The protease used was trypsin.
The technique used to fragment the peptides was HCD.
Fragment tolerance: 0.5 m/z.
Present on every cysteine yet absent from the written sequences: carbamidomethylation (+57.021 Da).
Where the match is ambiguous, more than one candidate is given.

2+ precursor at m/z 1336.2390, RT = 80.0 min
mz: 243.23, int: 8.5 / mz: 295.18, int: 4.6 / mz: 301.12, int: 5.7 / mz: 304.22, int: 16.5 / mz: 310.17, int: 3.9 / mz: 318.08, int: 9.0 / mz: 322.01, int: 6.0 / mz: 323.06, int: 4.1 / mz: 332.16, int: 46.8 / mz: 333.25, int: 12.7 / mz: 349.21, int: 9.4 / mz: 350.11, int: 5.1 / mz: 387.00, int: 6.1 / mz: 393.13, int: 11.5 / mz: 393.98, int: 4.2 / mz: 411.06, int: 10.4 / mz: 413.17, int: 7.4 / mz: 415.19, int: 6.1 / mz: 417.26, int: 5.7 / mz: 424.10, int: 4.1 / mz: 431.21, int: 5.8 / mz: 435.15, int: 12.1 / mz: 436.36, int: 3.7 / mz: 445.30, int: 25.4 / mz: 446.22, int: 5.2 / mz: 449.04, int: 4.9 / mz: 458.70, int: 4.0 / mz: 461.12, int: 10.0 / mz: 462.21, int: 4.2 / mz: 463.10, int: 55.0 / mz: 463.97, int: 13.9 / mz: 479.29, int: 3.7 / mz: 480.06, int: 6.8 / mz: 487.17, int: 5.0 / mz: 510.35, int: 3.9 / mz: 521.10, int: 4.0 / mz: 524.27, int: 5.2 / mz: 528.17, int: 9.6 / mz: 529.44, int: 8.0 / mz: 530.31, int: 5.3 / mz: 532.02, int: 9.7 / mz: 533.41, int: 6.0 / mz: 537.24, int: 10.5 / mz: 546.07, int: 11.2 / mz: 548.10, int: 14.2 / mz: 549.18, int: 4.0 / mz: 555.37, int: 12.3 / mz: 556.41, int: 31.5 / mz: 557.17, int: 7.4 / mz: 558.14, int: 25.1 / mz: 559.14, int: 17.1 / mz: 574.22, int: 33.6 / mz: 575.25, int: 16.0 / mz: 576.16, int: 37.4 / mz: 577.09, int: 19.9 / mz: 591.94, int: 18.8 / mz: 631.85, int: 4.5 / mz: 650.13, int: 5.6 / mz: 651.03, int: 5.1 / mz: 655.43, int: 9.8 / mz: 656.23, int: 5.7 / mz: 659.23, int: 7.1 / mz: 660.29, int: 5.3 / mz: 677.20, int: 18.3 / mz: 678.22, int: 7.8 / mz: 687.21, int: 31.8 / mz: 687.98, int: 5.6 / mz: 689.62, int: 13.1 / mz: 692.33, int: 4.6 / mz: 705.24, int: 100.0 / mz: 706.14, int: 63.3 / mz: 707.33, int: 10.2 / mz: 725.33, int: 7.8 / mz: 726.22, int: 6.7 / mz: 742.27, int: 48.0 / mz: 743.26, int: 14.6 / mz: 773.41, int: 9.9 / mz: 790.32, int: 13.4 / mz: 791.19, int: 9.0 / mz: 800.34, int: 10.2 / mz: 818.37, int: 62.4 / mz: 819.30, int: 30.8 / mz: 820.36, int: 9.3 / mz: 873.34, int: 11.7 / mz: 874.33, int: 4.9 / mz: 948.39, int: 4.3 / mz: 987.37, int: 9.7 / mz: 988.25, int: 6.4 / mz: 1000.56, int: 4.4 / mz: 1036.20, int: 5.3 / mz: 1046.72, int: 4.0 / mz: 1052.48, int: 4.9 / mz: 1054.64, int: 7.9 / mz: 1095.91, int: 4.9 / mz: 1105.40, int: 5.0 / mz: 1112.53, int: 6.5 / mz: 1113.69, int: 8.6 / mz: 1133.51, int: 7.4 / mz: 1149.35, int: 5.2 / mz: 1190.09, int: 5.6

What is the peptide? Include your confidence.
ELPAYMIPAYLIPLVNMPLTLNGK
Confidence: near certain

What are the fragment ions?
b2+	243.23
y3-NH3+	301.12
y3+	318.08
b3-H2O+	322.01
b4-H2O+	393.13
b4-H2O+ M+1	393.98
b4+	411.06
y4-H2O+	413.17
y4+	431.21
y5+	532.02
b5+	574.22
b5+ M+1	575.25
a6+	677.20
b6-H2O+	687.21
b6+	705.24
y7-NH3+	725.33
y7+	742.27
y7+ M+1	743.26
a7+	790.32
b7-H2O+	800.34
b7+	818.37
b7+ M+1	819.30
y8+	873.34
y8+ M+1	874.33
y9+	987.37
y9+ M+1	988.25

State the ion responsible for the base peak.
That peak, m/z 705.24, is b6+: the first 6 residues (ELPAYM), charge 1+.

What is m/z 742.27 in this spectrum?
mz=742.27; ion=y7+; description=the last 7 residues (PLTLNGK), charge 1+

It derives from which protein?
Plipastatin synthase subunit A (ppsA, P39845), residues 1965 to 1988.